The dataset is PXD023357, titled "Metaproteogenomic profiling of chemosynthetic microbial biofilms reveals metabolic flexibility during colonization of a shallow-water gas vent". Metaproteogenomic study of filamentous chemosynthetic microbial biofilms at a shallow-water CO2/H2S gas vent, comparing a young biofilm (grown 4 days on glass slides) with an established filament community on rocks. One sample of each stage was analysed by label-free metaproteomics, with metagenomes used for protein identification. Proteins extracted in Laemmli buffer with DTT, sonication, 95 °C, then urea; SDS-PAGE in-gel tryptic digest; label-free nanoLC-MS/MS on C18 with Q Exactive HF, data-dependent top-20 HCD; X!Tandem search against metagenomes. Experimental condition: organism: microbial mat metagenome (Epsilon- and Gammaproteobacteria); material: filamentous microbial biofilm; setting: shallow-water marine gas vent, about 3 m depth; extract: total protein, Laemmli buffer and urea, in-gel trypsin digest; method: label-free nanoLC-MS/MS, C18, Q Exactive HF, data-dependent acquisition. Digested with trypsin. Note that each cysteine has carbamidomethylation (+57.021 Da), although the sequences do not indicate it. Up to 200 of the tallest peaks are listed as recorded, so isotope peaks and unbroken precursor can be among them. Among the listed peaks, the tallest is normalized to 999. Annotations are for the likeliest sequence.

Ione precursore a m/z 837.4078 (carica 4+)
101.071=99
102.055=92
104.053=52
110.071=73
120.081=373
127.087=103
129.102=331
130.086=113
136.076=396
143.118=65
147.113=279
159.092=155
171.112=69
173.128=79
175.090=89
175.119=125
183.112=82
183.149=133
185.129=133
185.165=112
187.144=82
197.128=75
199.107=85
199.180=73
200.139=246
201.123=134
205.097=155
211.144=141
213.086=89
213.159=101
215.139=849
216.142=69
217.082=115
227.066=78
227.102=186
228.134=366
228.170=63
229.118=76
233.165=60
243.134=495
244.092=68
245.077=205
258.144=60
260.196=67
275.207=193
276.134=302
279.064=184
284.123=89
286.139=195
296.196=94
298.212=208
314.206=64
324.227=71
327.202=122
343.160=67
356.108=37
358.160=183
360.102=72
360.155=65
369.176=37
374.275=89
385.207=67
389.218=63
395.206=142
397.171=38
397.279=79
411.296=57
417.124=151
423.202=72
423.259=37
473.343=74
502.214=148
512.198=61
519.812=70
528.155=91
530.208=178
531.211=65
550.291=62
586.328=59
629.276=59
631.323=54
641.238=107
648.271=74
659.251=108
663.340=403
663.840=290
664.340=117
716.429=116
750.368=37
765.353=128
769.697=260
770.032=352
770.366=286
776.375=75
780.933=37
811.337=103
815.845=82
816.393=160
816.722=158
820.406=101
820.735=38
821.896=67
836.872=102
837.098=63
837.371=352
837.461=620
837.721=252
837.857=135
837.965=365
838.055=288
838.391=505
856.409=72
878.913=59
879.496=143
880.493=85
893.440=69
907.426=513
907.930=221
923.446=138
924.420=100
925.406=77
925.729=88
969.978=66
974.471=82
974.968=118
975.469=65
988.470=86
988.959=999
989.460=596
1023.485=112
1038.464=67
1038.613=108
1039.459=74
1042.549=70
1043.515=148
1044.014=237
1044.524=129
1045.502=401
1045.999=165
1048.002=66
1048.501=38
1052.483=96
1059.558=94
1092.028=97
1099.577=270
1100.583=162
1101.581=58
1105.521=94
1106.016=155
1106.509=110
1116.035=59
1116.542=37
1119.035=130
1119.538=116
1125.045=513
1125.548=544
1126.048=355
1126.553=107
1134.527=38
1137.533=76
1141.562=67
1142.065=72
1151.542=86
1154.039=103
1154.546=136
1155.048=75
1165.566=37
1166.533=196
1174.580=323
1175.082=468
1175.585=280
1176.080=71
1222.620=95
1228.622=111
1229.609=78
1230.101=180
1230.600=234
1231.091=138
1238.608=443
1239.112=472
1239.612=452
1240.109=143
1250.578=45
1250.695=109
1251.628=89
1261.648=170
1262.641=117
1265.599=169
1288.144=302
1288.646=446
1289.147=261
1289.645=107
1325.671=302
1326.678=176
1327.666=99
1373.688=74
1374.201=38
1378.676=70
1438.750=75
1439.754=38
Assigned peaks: -
Best hit: unknown